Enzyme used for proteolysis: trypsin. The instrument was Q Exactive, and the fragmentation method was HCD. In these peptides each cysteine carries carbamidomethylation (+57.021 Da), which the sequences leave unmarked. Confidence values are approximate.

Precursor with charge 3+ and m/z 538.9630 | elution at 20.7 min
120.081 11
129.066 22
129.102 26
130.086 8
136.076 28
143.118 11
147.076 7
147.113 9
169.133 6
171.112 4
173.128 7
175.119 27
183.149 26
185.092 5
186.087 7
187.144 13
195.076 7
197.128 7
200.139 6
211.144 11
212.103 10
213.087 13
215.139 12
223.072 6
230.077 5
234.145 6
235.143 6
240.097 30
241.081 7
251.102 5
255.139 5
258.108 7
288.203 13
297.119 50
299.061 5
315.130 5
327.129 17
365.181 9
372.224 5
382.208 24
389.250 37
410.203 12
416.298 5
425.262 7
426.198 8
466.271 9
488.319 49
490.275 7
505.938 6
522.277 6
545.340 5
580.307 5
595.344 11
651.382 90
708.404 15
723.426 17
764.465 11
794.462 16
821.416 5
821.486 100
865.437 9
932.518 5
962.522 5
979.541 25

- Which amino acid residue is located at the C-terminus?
  Arginine (R)

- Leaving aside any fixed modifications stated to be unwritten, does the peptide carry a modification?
  No modifications to list.

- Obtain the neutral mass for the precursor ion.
  1613.867 Da, calculated as (m/z − 1.00728) × 3.

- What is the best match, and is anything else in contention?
  VPDNPIGQAAINHLR [almost certain, 99%]

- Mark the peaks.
  169.133: a2+ | 175.119: y1+ | 197.128: b2+ | 288.203: y2+ | 425.262: y3+ | 426.198: b4+ | 490.275: y9++ | 505.938: y14+++ | 522.277: y4-NH3+ | 595.344: y11++ | 723.426: y6+ | 794.462: y7+ | 821.416: b8+ | 962.522: y9-NH3+ | 979.541: y9+
Likely also present: EQGLYVTIR [z=2] - 258.108: b2+ | 315.130: b3+ | 389.250: y3+ | 488.319: y4+ | 651.382: y5+ | 764.465: y6+ | 821.486: y7+